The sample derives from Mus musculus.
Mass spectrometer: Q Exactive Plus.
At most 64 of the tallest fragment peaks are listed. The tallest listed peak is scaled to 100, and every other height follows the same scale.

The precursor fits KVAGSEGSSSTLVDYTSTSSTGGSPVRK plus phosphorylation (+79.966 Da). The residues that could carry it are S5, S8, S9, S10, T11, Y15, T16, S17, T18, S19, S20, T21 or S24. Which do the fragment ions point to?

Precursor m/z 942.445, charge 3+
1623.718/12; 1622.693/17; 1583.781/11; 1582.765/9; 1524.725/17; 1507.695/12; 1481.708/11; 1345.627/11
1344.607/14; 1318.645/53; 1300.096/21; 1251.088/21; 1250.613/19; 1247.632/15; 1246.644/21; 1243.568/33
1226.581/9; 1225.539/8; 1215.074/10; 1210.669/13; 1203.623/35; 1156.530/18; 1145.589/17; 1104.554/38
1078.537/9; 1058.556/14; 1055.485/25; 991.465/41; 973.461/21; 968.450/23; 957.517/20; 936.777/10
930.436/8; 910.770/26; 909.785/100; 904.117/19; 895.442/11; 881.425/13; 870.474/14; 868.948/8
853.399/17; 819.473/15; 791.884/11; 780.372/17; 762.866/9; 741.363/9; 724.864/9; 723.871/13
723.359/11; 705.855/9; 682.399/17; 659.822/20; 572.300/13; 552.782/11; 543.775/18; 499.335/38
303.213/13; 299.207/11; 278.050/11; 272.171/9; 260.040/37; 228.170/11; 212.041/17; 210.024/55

S24 bears the modification, and the peptide is KVAGSEGSSSTLVDYTSTSSTGGS[+79.9663]PVRK. y6 at 723.359 and y7 at 780.372: consistent with S24, not with T21. The ions y6 at 723.359, y7 at 780.372 and y8 at 881.425 fit S24 and not S20. The assignment to S24 agrees with y6 at 723.359, y7 at 780.372 and y8 at 881.425, while the assignment to S19 does not.

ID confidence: 0.99
Peak annotations:
- 228.170: b2
- 299.207: b3
- 303.213: y2
- 499.335: y4
- 543.775: b12-H2O(2+)
- 552.782: b12(2+)
- 572.300: b6
- 659.822: b14(2+)
- 682.399: y7-H3PO4
- 723.359: y6
- 741.363: b15(2+)
- 762.866: y15-H3PO4(2+)
- 780.372: y7
- 791.884: b16(2+)
- 868.948: y17-H3PO4(2+)
- 870.474: y9-H3PO4
- 881.425: y8
- 909.785: precursor-H3PO4(3+)
- 936.777: precursor-NH3(3+)
- 957.517: y10-H3PO4
- 968.450: y9
- 973.461: b11-H2O
- 991.465: b11
- 1055.485: y10
- 1058.556: y11-H3PO4
- 1078.537: y22-H3PO4(2+)
- 1104.554: b12
- 1145.589: y12-H3PO4
- 1156.530: y11
- 1203.623: b13
- 1215.074: y25-H3PO4(2+)
- 1225.539: y12-H2O
- 1243.568: y12
- 1246.644: y13-H3PO4
- 1247.632: y13-H3PO4 isotope
- 1250.613: y26-H3PO4(2+)
- 1318.645: b14
- 1344.607: y13
- 1345.627: y13 isotope
- 1481.708: b15
- 1507.695: y14
- 1524.725: y15-H3PO4
- 1582.765: b16
- 1583.781: b16 isotope
- 1622.693: y15
- 1623.718: y15 isotope